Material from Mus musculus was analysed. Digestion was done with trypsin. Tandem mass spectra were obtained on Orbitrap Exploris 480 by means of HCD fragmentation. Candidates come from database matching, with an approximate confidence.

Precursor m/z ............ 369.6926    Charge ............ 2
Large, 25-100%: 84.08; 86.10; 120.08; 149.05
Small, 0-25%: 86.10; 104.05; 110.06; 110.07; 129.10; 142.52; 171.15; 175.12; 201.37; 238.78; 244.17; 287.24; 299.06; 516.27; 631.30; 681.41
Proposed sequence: KGYAGDK
Conf.: 0.60
Lower-ranked matches: none of these, probability 0.40
Observed mass: 737.371 Da
Peak assignments: 129.10 [y1-H2O], 84.08 [imm. K-NH3]